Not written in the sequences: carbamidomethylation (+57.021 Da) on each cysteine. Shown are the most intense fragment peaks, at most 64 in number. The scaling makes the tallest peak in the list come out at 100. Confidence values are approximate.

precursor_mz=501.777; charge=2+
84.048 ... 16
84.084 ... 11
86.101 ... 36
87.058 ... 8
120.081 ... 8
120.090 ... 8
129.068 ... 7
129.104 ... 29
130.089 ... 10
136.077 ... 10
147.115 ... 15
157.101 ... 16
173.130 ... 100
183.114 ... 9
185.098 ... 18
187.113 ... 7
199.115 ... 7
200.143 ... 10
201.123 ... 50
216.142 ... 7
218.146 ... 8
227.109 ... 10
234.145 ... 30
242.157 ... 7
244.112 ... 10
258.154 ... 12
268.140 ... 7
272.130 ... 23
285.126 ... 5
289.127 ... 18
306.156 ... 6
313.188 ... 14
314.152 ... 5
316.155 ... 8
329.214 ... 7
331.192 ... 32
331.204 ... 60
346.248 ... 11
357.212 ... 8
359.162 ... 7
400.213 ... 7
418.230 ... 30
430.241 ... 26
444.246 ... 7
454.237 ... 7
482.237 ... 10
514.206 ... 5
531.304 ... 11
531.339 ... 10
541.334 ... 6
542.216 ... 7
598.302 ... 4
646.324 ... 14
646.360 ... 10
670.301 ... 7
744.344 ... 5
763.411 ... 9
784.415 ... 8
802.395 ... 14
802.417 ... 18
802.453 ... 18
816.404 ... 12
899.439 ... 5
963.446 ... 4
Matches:
- SLGVDLSPSK (high, 99%)
Mods: none; Elemental formula: C43H75N11O16; Share of listed intensity explained: 45%; From protein: UPF0026 protein HP_0117 (HP_0117, P56080); Taxon: Helicobacter pylori
Fragment assignments: 129.104 y_1-H2O | 130.089 y_1-NH3 | 147.115 y_1 | 173.130 a_2 | 183.114 b_2-H2O | 201.123 b_2 | 216.142 y_2-H2O | 234.145 y_2 | 258.154 b_3 | 313.188 y_3-H2O | 329.214 a_4 | 331.192 y_3 | 357.212 b_4 | 400.213 y_4-H2O | 418.230 y_4 | 454.237 b_5-H2O | 531.304 y_5 | 646.324 y_6 | 784.415 y_8-H2O | 802.417 y_8

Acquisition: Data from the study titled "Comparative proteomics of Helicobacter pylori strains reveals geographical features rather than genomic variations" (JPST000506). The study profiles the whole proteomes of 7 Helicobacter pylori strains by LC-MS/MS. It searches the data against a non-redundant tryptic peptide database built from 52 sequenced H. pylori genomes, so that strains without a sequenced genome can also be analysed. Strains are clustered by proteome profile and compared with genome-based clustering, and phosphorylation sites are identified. Experimental condition: organism: Helicobacter pylori. The peptides come from proteins digested with trypsin.